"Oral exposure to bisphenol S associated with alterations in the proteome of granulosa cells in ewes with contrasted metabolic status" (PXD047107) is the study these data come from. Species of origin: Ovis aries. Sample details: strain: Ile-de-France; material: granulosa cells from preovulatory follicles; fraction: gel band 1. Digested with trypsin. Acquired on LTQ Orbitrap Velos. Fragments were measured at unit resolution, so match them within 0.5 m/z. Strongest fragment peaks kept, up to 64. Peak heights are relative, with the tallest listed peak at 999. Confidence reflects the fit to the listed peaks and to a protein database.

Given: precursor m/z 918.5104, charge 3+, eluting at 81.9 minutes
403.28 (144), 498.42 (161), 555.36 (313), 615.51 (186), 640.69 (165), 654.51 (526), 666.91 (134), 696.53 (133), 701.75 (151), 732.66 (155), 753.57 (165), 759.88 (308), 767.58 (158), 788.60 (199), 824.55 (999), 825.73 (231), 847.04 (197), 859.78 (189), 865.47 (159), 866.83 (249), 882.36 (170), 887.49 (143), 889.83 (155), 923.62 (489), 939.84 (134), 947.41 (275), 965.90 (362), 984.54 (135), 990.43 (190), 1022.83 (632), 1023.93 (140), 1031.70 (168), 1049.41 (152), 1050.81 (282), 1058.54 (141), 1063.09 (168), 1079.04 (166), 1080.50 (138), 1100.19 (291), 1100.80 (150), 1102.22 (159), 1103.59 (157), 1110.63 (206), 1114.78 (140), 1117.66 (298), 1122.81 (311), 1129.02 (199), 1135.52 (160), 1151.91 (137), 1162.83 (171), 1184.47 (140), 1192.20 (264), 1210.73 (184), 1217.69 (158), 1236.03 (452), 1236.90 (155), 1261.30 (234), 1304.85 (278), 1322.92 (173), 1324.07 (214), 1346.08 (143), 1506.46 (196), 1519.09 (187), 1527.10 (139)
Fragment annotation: 824.55 y8 | 1022.83 y10 | 654.51 y6 | 923.62 y9 | 1236.03 b11 | 965.90 b18(2+) | 555.36 y5 | 1122.81 b10 | 759.88 y15(2+) | 1100.19 b21(2+) | 1050.81 b20(2+) | 1192.20 y22(2+) | 866.83 b16(2+) | 825.73 y8 iso1 | 1110.63 y21(2+) | 1129.02 b22(2+) | 1519.09 y15 | 1322.92 y13 | 498.42 y4 | 767.58 y7 | 1236.90 b11 iso1 | 1023.93 y10 iso1 | 1151.91 y11
Match: ISGLYSPYKILPVGNEVVGIVGYTSK
Estimated probability: 0.99
Monoisotopic mass: 2752.5051 Da
Mass error: +1.5 ppm
Matched intensity: 51%
Protein's organism: Ovis aries
Observed mass: 2752.509 Da